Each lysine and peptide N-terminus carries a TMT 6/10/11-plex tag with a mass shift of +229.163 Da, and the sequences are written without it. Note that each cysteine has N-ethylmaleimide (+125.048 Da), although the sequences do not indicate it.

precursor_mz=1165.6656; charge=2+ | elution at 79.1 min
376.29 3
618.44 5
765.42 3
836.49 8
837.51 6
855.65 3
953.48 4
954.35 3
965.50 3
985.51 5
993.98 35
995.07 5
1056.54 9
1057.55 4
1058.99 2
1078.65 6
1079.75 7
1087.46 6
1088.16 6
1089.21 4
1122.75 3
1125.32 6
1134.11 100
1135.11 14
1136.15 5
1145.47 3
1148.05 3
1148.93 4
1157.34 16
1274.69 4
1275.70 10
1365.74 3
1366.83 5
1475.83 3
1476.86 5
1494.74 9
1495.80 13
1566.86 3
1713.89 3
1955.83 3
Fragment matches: 376.29 (y1), 618.44 (y4), 765.42 (y5), 836.49 (y6), 855.65 (b5), 965.50 (y7), 993.98 (y16^2), 1056.54 (b7), 1057.55 (b7 M+1), 1078.65 (y8), 1274.69 (y10), 1365.74 (b10), 1475.83 (y12), 1476.86 (b11-H2O), 1494.74 (b11)
Best candidate: DRLLQSNPVLEAFGNAK, 99%
Calculated mass: 2329.3160 Da
Share of listed intensity explained: 30%
Backbone bonds with an ion: 9 of 16
Protein match: Unconventional myosin-Ic (Myo1c, Q9WTI7)
Location: 172-188
Observed mass: 2329.317 Da

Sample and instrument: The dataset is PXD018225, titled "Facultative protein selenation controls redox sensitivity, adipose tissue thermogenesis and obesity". organism=Mus musculus. Protein digestion was performed with trypsin. MS instrument: LTQ Orbitrap Velos | fragmentation: CID. Fragments were measured at unit resolution, so match them within 0.5 m/z.